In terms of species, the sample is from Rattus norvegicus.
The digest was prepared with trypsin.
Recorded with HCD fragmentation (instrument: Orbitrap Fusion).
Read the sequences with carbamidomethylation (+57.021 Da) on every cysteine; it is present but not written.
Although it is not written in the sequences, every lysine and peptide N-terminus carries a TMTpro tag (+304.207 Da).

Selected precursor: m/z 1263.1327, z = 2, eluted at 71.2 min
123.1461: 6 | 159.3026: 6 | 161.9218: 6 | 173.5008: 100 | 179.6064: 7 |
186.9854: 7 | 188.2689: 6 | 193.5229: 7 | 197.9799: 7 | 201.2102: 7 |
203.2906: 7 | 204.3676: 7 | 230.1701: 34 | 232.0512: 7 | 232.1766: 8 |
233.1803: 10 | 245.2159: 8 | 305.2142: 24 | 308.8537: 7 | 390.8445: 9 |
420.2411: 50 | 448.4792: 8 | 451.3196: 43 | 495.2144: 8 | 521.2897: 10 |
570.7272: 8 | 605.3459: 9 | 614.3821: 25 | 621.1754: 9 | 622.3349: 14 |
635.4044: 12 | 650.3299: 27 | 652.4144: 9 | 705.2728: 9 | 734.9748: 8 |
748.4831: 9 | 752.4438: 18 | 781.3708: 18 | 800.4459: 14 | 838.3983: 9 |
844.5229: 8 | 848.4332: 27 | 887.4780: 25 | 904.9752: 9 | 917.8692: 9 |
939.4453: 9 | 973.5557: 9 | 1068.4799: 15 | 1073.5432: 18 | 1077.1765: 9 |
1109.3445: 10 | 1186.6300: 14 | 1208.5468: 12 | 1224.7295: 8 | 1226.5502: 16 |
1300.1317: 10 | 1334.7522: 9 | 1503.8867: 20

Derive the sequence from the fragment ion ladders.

The precursor at m/z 1263.1327 with charge 2+ has a neutral mass of 2524.251 Da.

The y ions, taken from the C-terminus, build up from water plus a proton (19.018):
y1 451.3196: +432.3018 = K(+304.21)
y2 614.3821: +163.0625 = Y
y ion 800.4459: +186.0638 = maybe W, or A + D, or E + G; order not shown
y ion 887.4780: +87.0321 = S
y ion 1073.5432: +186.0652 = maybe W, or A + D, or E + G; order not shown
y ion 1186.6300: +113.0868 = L/I
End of the y ladder to MH+: 1338.63 = an unresolved gap

b series, read from the N-terminus, beginning at a proton (1.007):
b1 420.2411: +419.2338 = D with the terminal +304.21
b2 521.2897: +101.0486 = T
b3 650.3299: +129.0402 = E
b4 781.3708: +131.0409 = M
b5 838.3983: +57.0275 = G
b6 939.4453: +101.0470 = T
b7 1068.4799: +129.0346 = E
b9 1226.5502: +158.0703 = maybe A + S, or G + T; order not shown

From b 1226.5502, y 1186.6300 and the neutral mass: 113.09 = L/I

These steps get as far as DTEMGTE<158.0703>LL<186.0652>S<186.0638>YK, leaving the gaps open. Leu and Ile weigh the same, so both are written L.

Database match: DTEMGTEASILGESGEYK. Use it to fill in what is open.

Gap 158.0703 -> AS (158.069)
Gap 186.0652 -> GE (186.064)
Gap 186.0638 -> GE (186.064)
Total: 2524.250 Da calculated, 2524.251 Da from the precursor.

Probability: 99%
Fragment matches:
y1: 451.3196
y2: 614.3821
y4: 800.4459
y5: 887.4780
y7: 1073.5432
y8: 1186.6300
b1: 420.2411
b2: 521.2897
b3: 650.3299
b4: 781.3708
b5: 838.3983
b6: 939.4453
b7: 1068.4799
b9: 1226.5502
b9-H2O: 1208.5468
a3: 622.3349
cleaved tag: 305.2142